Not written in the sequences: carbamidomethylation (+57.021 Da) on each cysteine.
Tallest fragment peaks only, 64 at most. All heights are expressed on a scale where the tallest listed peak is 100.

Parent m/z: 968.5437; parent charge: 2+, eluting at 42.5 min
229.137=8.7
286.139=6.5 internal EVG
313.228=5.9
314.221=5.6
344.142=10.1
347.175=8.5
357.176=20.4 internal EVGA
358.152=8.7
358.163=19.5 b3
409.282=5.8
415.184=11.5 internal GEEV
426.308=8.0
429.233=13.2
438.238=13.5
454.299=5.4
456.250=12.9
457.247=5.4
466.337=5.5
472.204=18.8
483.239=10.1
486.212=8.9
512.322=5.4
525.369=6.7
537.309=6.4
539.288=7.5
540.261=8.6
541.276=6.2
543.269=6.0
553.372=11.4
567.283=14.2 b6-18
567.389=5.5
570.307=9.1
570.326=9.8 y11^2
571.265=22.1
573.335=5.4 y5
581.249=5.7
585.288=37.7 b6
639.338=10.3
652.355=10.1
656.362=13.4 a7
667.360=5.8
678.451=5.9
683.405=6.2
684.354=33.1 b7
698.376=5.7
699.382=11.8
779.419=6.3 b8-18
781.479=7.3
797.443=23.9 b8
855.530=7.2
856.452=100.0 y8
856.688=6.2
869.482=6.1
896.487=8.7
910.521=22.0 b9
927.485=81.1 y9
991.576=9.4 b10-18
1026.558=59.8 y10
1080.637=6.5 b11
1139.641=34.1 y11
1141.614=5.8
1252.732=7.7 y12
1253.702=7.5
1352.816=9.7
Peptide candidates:
1) LDEVGAVILVAPGEEVVAR	0.90
Elemental formula: C86H146N22O28
Theoretical neutral mass: 1935.0677 Da
Precursor mass error: +2.7 ppm
Cleavages seen: 8 of 18
From protein: Type II secretion pathway protein L (CCNA_00180, A0A0H3C657)
Position in protein: 43-61
Protein's organism: Caulobacter vibrioides
Precursor neutral mass: 1935.073 Da

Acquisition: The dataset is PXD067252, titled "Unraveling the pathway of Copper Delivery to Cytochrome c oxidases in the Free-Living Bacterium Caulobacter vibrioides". The sample is from Caulobacter vibrioides NA1000. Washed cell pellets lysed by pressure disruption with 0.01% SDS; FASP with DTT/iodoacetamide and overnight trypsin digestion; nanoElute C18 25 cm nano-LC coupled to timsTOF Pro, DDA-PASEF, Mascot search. Recorded for this sample: strain: NA1000; material: whole cells. For digestion, trypsin was used. These spectra were measured on timsTOF Pro.